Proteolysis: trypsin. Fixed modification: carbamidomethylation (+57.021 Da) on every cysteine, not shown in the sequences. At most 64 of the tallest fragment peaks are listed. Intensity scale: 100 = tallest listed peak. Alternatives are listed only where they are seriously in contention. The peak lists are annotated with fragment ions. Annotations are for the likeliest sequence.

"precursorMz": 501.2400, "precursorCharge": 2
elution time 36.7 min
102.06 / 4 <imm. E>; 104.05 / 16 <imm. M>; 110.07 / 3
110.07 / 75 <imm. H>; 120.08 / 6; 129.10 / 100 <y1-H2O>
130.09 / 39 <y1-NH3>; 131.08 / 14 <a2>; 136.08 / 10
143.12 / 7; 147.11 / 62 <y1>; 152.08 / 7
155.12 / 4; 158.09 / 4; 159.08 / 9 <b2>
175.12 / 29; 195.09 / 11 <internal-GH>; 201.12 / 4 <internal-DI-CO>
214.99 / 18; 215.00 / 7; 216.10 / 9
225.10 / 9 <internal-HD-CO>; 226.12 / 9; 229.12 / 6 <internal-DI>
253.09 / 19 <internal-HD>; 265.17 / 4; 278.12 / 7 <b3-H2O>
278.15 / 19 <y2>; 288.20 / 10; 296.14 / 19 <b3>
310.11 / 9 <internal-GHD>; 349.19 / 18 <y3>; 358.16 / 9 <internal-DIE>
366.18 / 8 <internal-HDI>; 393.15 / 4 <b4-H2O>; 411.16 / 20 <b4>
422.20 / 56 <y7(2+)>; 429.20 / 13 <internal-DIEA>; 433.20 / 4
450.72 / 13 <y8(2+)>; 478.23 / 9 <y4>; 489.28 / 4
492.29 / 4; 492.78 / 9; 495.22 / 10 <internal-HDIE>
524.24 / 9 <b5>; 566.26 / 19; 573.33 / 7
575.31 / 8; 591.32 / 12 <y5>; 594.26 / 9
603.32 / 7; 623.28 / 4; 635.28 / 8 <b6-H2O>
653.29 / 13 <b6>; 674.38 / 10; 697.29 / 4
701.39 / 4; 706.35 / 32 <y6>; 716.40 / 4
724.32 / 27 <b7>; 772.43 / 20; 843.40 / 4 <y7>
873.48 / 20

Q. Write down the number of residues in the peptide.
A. 9 amino acid residues.

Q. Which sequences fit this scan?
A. {"TGHDIEAMK": 0.99}

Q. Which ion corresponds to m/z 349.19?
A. At m/z 349.19: y3, corresponding to the last 3 residues (AMK), charge 1+.

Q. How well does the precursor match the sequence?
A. The m/z calculates to 501.2397, so the error is +0.7 ppm.

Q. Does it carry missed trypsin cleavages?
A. Zero missed sites.

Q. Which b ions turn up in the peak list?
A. b2, b3, b4, b5, b6 and b7.